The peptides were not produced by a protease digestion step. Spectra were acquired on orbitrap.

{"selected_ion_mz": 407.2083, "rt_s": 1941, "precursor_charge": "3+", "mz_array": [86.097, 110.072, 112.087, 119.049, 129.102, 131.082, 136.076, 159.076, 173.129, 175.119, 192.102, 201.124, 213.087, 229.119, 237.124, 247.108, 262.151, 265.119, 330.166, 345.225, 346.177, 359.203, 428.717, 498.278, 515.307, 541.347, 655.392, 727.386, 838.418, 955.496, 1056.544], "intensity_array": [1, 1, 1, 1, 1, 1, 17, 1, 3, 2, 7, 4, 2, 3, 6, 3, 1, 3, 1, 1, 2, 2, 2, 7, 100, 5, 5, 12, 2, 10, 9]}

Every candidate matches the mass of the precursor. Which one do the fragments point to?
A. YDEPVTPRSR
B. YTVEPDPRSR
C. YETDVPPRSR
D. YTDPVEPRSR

B
Matched b and y ions: 4 for A, 8 for B, 4 for C and 6 for D.

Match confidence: 0.99
Labelled peaks: 515.307 [y4], 136.076 [Y immonium], 727.386 [y6], 955.496 [y8], 1056.544 [y9], 498.278 [y4-NH3], 237.124 [a2], 201.124 [int. TV], 247.108 [b2-H2O], 173.129 [int. TV-CO], 265.119 [b2], 229.119 [int. VE], 346.177 [b3-H2O], 428.717 [y7++], 213.087 [int. PD], 838.418 [y7-H2O], 175.119 [y1], 330.166 [int. TVE], 262.151 [y2], 112.087 [R-NH3 immonium]